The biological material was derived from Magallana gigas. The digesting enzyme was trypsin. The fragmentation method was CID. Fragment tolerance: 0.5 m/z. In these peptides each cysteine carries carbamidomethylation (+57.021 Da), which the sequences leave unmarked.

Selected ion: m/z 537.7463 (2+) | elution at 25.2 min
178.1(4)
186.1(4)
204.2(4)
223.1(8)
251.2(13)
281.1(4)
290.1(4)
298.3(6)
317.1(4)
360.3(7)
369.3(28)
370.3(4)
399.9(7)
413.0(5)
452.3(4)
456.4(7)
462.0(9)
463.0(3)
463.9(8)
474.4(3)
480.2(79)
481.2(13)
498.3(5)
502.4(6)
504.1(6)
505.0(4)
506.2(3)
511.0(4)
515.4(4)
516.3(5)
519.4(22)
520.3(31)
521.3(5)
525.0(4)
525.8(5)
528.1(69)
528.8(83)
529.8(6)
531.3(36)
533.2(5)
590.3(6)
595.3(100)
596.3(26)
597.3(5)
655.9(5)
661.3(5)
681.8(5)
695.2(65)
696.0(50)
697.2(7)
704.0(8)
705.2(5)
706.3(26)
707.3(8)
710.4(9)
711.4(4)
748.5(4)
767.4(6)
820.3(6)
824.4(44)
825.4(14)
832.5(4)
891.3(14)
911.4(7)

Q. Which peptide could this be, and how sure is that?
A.
#1 YSGGDPEPPR (prob. 99%)

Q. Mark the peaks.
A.
223.1 → a2
251.2 → b2
290.1 → b3-H2O
369.3 → y3
370.3 → y3 iso1
480.2 → b5
481.2 → b5 iso1
498.3 → y4
528.8 → parent-H2O²⁺
595.3 → y5
596.3 → y5 iso1
706.3 → b7
707.3 → b7 iso1
710.4 → y6
711.4 → y6 iso1
767.4 → y7
824.4 → y8
825.4 → y8 iso1
911.4 → y9